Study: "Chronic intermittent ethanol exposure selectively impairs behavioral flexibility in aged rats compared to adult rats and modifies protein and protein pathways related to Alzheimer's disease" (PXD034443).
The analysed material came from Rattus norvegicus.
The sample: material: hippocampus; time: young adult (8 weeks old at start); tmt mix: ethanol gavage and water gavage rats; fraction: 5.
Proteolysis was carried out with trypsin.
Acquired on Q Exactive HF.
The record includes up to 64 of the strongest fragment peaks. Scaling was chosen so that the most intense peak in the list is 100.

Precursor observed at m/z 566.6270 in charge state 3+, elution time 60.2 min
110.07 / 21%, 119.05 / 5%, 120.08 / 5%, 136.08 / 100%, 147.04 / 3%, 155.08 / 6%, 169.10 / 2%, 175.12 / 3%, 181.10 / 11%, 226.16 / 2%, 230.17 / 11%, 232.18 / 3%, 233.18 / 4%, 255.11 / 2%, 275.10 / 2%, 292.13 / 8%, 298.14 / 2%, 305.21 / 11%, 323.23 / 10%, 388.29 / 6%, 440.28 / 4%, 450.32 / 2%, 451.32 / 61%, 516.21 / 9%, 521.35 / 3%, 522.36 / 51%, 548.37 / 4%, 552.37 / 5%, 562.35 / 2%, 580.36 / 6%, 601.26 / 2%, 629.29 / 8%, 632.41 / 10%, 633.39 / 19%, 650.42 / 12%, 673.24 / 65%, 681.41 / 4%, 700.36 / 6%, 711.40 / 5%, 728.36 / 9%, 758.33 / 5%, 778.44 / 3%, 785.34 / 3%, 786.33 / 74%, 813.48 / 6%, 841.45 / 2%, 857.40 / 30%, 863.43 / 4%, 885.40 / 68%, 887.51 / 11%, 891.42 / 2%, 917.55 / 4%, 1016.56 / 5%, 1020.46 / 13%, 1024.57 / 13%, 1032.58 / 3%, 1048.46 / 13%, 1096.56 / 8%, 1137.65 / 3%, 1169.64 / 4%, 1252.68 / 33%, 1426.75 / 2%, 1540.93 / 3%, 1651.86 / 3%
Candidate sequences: {"[Acetyl]-DDREDLVYQAK[TMTpro]": 0.99}
Modified residues: acetylation on the N-terminus and a TMTpro tag on K11; Elemental formula: C67[13C]7H117N17[15N]2O26; Monoisotopic mass: 1696.8593 Da; Precursor mass error: -0.1 ppm; Backbone bonds with an ion: 6 of 10; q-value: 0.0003; From protein: 14-3-3 protein epsilon (Ywhae, P62260); Order taken from the database: D1-D5
Matched peaks:
451.32: y1
226.16: y1 2+
522.36: y2
650.42: y3
813.48: y4
673.24: b5
786.33: b6
885.40: b7
1048.46: b8
632.41: y3-H2O
633.39: y3-NH3
1252.68: y8-NH3
758.33: a6
857.40: a7
1020.46: a8
292.13: internal-YQ
516.21: internal-DRED
136.08: Y immonium
305.21: cleaved tag